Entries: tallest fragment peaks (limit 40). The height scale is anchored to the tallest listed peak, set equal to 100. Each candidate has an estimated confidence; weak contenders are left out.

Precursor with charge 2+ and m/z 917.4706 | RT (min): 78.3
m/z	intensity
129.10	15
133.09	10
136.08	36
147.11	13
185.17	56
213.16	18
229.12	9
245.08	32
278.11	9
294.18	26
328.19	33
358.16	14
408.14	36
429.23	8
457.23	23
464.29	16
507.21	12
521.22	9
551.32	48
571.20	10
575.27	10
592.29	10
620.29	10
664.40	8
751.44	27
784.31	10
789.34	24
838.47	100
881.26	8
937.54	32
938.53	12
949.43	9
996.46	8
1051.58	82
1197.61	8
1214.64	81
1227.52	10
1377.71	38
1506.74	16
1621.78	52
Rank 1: VIDEYYNVSSISGIFK
Match confidence: firm, 99%
PTMs: none
Chemical formula: C85H128N18O27
Calculated mass: 1832.9196 Da
Bonds covered: 13 of 15
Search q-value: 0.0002
Protein: Uncharacterized protein (PBR_0479, D8DZY2)
Taxon: Segatella baroniae
Neutral mass: 1832.927 Da
Identified fragments: 838.47: y8, 1051.58: y10, 1214.64: y11, 185.17: a2, 1621.78: y14, 551.32: y5, 1377.71: y12, 136.08: immonium Y, 408.14: int DEY, 328.19: b3, 245.08: int DE, 937.54: y9, 751.44: y7, 294.18: y2, 457.23: b4, 213.16: b2, 464.29: y4, 1506.74: y13, 129.10: y1-H2O, 358.16: int IDE, 147.11: y1, 571.20: int DEYY, 620.29: b5, 229.12: int ID, 521.22: int IDEY, 278.11: int YN, 996.46: b8, 664.40: y6, 1197.61: y11-NH3, 429.23: a4

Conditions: Sample species: Segatella baroniae B14. Experimental condition: strain: B14; material: cells; medium: M2-B. Proteins were digested with trypsin. Acquisition: HCD on Q Exactive HF.